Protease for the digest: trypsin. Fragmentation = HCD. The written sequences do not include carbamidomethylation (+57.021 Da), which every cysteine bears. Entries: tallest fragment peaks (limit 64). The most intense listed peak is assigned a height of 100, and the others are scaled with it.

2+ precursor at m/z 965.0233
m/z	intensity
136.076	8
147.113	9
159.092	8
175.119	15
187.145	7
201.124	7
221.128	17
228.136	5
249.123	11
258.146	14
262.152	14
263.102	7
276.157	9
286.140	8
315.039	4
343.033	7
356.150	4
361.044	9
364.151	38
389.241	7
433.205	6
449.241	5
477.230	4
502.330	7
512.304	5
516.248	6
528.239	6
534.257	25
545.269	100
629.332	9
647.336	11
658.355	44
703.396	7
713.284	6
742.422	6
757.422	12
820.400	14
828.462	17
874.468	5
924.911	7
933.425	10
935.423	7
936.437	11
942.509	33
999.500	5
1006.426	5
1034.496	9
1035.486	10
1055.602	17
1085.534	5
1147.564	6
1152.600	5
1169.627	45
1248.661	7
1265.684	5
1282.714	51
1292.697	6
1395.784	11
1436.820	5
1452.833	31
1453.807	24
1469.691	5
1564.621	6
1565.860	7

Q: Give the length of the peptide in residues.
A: 18 residues long.

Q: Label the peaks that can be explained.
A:
175.119 y1
221.128 a2
228.136 internal LN
249.123 b2
262.152 y2
263.102 internal FD
286.140 internal DIG
364.151 b3
449.241 a4
477.230 b4
516.248 b5-18
528.239 y5-17
534.257 b5
545.269 y5
629.332 b6-18
647.336 b6
658.355 y6
742.422 b7-18
757.422 y7
828.462 y8
874.468 b8
942.509 y9
1055.602 y10
1152.600 y11-17
1169.627 y11
1265.684 y12-17
1282.714 y12
1395.784 y13
1452.833 y14

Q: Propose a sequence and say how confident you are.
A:
- TFDIGILNINAVLPGESR (0.99)

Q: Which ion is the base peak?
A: The ion y5 gives the peak at m/z 545.269; it corresponds to the last 5 residues (PGESR), charge 1+.